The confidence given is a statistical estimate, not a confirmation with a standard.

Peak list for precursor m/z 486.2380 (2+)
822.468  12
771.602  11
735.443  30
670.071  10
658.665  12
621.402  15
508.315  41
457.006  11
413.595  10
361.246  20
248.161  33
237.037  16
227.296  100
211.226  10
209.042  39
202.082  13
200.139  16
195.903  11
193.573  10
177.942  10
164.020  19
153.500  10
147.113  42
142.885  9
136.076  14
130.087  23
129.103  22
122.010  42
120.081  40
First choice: C[+45.9877]SNIFLTK
Estimated confidence: confident
Formula: C42H70N10O12S2
Calculated monoisotopic mass: 970.4616 Da
Matched intensity: 60%
Cleavages seen: 7 of 7
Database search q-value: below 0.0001
Precursor neutral mass: 970.461 Da
Annotated peaks:
122.010,a1
147.113,y1
508.315,y4
120.081,imm(F)
209.042,a2
248.161,y2
735.443,y6
130.087,y1-17
129.103,y1-18
361.246,y3
237.037,b2
621.402,y5
202.082,int(SN)
822.468,y7

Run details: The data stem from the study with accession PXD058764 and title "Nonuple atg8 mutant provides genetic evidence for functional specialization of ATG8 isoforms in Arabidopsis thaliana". Sample: Arabidopsis thaliana. Recorded for this sample: strain: Col-0; material: seedlings, 7-day-old; extract: streptavidin pull-down of biotinylated proteins, on-bead trypsin digest. Enzymatic digestion was performed using trypsin. The spectra come from Orbitrap Exploris 480, and fragmentation was by HCD.